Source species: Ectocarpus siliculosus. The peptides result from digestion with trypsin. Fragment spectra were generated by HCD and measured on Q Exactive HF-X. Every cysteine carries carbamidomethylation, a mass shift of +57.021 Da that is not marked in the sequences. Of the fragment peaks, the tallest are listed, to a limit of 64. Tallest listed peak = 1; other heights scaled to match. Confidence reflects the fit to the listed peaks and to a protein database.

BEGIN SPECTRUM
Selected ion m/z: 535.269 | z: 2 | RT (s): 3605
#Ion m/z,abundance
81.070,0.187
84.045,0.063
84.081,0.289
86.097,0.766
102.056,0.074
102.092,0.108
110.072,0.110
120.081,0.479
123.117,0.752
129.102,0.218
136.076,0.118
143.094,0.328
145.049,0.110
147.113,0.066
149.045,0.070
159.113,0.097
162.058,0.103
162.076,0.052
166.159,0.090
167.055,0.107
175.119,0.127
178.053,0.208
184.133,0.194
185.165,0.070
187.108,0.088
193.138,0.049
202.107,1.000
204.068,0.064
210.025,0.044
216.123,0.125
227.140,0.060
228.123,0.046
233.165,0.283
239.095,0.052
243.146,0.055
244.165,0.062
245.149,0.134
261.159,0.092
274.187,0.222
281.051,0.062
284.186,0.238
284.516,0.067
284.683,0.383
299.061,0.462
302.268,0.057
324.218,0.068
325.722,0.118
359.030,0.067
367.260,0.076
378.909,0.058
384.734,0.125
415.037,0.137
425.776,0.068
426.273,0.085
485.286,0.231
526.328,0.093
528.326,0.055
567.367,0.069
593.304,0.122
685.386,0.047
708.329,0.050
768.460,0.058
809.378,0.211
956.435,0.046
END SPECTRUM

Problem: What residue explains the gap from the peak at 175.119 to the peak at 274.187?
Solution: Subtraction gives 99.068, which matches the residue mass of valine (V) (99.068).

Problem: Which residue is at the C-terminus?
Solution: It is arginine (R).

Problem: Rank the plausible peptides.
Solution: IFTDFGDVR - 99%

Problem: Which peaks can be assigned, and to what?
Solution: 86.097 -> L/I immonium; 120.081 -> F immonium; 175.119 -> y1; 233.165 -> a2; 243.146 -> b2-H2O; 261.159 -> b2; 274.187 -> y2; 593.304 -> y5; 708.329 -> y6; 809.378 -> y7

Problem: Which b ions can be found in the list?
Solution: b2.

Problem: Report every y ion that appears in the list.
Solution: y1, y2, y5, y6 and y7.